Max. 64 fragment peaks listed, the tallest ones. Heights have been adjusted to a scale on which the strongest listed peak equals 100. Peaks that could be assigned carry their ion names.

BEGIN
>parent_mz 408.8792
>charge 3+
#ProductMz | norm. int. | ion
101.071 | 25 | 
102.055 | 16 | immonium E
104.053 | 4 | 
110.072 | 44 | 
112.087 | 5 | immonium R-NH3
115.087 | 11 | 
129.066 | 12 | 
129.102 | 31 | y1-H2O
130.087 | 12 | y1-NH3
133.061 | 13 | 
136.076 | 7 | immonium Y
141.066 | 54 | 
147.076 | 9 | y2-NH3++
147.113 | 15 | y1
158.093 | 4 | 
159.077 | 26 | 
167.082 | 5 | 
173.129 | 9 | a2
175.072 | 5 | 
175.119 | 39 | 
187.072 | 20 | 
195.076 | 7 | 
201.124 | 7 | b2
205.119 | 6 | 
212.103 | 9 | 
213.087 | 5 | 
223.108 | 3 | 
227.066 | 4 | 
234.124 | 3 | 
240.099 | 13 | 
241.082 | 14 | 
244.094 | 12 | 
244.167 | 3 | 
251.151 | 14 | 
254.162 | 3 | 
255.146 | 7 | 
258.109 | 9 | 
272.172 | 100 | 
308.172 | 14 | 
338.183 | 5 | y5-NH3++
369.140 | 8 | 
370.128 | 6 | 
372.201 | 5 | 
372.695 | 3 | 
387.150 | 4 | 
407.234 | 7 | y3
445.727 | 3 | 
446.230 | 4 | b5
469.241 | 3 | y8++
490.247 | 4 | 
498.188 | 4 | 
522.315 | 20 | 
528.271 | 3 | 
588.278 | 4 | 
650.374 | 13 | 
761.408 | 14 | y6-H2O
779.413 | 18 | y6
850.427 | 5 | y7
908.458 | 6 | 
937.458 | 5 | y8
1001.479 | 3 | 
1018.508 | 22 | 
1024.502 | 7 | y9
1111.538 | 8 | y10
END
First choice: LSSSASREPYK, 0.99
Molecular formula: C52H85N15O19
Monoisotopic mass: 1223.6146 Da
Explained intensity: 24%
Bond coverage: 7 of 10

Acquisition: The sample was prepared from Homo sapiens. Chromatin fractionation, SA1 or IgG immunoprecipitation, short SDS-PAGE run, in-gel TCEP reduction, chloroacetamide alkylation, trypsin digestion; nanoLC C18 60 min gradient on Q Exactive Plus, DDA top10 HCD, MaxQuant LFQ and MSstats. The sample: strain: HCT116 RAD21-mAID-mClover OsTIR1; material: chromatin-bound protein immunoprecipitate. Proteolysis was carried out with trypsin. The software merged each recognised isotope cluster into one peak at charge 1.